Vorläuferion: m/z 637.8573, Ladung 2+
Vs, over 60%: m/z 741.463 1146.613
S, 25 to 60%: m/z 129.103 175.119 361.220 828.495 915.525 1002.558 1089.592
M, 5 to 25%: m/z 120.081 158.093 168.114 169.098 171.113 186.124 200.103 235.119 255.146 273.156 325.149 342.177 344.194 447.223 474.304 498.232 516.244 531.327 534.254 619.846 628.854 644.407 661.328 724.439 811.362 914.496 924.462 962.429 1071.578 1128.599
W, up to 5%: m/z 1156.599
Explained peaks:
mz,ion
1146.61,y12
741.46,y7
828.50,y8
915.53,y9
1089.59,y11
1002.56,y10
175.12,y1
361.22,y3
531.33,y5
186.12,b2
628.85,parent-H2O²⁺
1128.60,y12-H2O
273.16,b3
1071.58,y11-H2O
169.10,b2-NH3
534.25,b6
724.44,y7-NH3
171.11,internal LG
342.18,b4-H2O
644.41,y6
914.50,b10
255.15,b3-H2O
344.19,y3-NH3
516.24,b6-H2O
474.30,y4
447.22,b5
168.11,b2-H2O
158.09,y1-NH3
Possible peptides: {"KGSSSSPLGISVR": "confident"}
Modifications: none; Monoisotopic mass: 1273.6990 Da; Bonds covered: 11 of 12; Protein match: Cerebellin-4 (CBLN4, Q9NTU7); Location: 53-65; Protein's organism: Homo sapiens; Residues whose order the peaks leave open: S11-V12

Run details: Source organism: Homo sapiens. Fragmentation used: HCD.